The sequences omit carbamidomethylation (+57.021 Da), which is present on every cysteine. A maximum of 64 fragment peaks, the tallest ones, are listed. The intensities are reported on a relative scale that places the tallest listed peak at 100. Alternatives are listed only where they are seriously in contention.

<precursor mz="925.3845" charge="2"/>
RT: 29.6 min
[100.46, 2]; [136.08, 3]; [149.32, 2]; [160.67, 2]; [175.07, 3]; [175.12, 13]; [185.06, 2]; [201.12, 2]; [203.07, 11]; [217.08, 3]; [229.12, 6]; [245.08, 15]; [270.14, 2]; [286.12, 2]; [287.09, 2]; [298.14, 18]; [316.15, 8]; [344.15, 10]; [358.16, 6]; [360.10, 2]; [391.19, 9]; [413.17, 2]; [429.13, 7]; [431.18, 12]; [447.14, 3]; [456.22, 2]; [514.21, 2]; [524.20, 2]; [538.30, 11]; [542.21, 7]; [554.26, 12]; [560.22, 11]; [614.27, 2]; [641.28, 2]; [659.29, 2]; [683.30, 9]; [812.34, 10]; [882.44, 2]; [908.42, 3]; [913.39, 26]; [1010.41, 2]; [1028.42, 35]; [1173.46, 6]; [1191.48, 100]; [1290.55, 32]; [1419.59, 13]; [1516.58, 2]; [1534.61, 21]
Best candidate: DSIDEVYDTEEYSER (secure)
Molecular formula: C77H112N18O35 | Theoretical neutral mass: 1848.7537 Da | Error: +0.4 ppm | Intensity explained: 89% | Protein match: CD109 antigen (Cd109, Q8R422) | Residues: 651-665 | Stretches of unproven order: D1-S2, S13-E14
Labelled peaks:
136.08  Y immonium
175.07  a(2)+
175.12  y(1)+
185.06  b(2)-H2O+
201.12  internal SI
203.07  b(2)+
217.08  internal DT
229.12  internal ID
245.08  internal DE
298.14  b(3)-H2O+
316.15  b(3)+
344.15  internal DEV
358.16  internal IDE
391.19  y(3)+
413.17  b(4)-H2O+
431.18  b(4)+
542.21  b(5)-H2O+
554.26  y(4)+
560.22  b(5)+
641.28  b(6)-H2O+
659.29  b(6)+
683.30  y(5)+
812.34  y(6)+
913.39  y(7)+
1010.41  y(8)-H2O+
1028.42  y(8)+
1173.46  y(9)-H2O+
1191.48  y(9)+
1290.55  y(10)+
1419.59  y(11)+
1534.61  y(12)+

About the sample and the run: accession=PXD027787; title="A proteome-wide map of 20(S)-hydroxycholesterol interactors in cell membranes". The sample was obtained from Mus musculus. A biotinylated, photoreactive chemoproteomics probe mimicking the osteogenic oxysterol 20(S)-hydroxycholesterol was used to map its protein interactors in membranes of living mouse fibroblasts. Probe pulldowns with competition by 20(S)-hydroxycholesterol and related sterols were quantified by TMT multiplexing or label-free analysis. Conditions of this sample: strain: NIH3T3; material: cell lysate; extract: biotinylated 20(S)-hydroxycholesterol probe pulldown. Digestion enzyme: trypsin. Note that fragmentation was by HCD.